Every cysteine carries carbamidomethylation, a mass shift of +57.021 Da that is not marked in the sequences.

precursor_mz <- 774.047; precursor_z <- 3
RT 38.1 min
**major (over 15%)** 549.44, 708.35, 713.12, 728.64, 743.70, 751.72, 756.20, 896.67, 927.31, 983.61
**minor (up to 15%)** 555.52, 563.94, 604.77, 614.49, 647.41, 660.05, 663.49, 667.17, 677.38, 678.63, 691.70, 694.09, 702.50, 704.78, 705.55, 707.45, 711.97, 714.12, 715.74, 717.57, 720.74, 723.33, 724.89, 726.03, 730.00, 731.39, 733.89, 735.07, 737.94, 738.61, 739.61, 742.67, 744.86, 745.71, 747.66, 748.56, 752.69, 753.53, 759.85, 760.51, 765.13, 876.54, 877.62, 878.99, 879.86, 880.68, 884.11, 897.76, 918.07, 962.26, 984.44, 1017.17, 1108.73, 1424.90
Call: GALILSNVQPSDTM(ox)VTQCE(me)AR (less likely) or GALILSNVQP(ox)SDTMVTQCE(me)AR (less likely) or GALILSNVQPSDTM(ox)VTQCEAR(me) (less likely)
Positional isomers that this scan does not fully resolve.
Assigned peaks, assuming the first: y4 at 549.44 | y5 at 677.38 | y12 at 1424.90 | y12²⁺ at 713.12 | y16²⁺ at 927.31 | y17²⁺ at 983.61 | b6 at 555.52 | b9 at 896.67 | y6-H2O at 760.51 | y16-H2O²⁺ at 918.07 | b9 M+1 at 897.76

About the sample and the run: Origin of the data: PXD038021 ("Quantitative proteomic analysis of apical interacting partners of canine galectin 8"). In terms of species, the sample is from Canis lupus familiaris. Protease for the digest: trypsin. Precursors were fragmented using CID; instrument: LTQ Orbitrap Elite. Low-resolution MS/MS; allow 0.5 m/z on fragment masses.